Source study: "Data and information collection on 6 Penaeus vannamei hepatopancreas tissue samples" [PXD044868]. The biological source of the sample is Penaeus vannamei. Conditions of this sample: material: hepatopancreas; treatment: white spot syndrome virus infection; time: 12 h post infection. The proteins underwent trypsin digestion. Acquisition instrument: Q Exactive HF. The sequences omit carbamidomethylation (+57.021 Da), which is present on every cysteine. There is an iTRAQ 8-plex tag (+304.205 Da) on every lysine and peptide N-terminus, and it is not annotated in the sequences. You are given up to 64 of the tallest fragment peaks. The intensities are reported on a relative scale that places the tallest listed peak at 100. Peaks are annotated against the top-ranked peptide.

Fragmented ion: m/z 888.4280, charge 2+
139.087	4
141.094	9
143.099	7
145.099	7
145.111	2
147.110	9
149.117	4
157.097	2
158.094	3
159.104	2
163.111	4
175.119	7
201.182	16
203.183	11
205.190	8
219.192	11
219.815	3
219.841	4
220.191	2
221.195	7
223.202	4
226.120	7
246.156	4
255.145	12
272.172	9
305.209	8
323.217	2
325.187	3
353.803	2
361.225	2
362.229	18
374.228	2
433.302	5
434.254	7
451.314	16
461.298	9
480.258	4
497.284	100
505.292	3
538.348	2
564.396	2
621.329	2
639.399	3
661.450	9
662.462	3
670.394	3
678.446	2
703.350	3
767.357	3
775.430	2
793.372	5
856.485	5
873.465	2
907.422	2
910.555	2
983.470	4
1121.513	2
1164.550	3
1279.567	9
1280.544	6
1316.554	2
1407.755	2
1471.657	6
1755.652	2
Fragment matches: [(175.12, "y1+"), (272.17, "y2+"), (497.28, "y4+"), (983.47, "y8+"), (362.23, "b1+"), (461.30, "b2+"), (621.33, "b3+"), (793.37, "b5+"), (907.42, "b6+"), (1164.55, "b8+"), (1279.57, "b9+"), (158.09, "y1-NH3+"), (255.15, "y2-NH3+"), (480.26, "y4-NH3+"), (433.30, "a2+"), (226.12, "int PQ")]
Top hit: GVCGDNWADPQPR
How sure: confident, 99%
Modified residues: only the fixed ones | Elemental formula: C68[13C]7H114N23[15N]O24S | Calculated mass: 1774.8364 Da | Intensity explained: 47% | Bond coverage: 9 of 12 | Precursor neutral mass: 1774.841 Da